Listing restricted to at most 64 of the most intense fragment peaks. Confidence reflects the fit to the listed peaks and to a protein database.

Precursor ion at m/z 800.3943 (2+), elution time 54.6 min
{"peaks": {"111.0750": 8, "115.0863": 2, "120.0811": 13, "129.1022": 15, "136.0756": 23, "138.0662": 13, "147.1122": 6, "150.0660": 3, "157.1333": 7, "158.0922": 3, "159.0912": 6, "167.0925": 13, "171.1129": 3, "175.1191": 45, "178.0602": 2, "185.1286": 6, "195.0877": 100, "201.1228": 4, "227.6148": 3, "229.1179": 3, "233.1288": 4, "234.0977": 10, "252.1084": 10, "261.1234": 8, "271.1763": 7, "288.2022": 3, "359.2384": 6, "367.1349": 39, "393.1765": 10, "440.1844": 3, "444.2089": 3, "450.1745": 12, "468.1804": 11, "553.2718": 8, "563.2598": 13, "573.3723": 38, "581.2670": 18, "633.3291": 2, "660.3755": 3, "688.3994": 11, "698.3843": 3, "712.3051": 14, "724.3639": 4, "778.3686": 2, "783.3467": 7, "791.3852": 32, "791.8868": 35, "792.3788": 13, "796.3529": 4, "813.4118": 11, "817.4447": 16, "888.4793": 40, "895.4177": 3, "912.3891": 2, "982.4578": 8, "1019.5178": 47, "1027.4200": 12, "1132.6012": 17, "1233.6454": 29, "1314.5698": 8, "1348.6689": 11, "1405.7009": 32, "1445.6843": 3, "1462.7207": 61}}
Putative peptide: HGGDTLMAEDTLALR - 0.99
PTMs: none | Chemical formula: C66H110N20O24S | Share of listed intensity explained: 79% | Backbone bonds with an ion: 13 of 14 | Protein: Phosphoribosylformylglycinamidine synthase (purL, Q1D9V4) | Protein's organism: Myxococcus xanthus
Fragment ions: 157.1333 = internal-LA-28; 158.0922 = y1-17; 167.0925 = a2; 175.1191 = y1; 185.1286 = internal-LA; 195.0877 = b2; 234.0977 = b3-18; 252.1084 = b3; 271.1763 = y2-17; 288.2022 = y2; 359.2384 = y3; 367.1349 = b4; 450.1745 = b5-18; 468.1804 = b5; 553.2718 = a6; 563.2598 = b6-18; 573.3723 = y5; 581.2670 = b6; 688.3994 = y6; 712.3051 = b7; 783.3467 = b8; 791.3852 = precursor-18(2+); 791.8868 = precursor-17(2+); 817.4447 = y7; 888.4793 = y8; 912.3891 = b9; 1019.5178 = y9; 1027.4200 = b10; 1132.6012 = y10; 1233.6454 = y11; 1348.6689 = y12; 1405.7009 = y13; 1445.6843 = y14-17; 1462.7207 = y14

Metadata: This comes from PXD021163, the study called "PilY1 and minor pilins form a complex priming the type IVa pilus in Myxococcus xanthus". The sample comes from Myxococcus xanthus DK 1622. Sample conditions: strain: DK1622 derivative. Protease for the digest: trypsin. Acquisition was done on Q Exactive.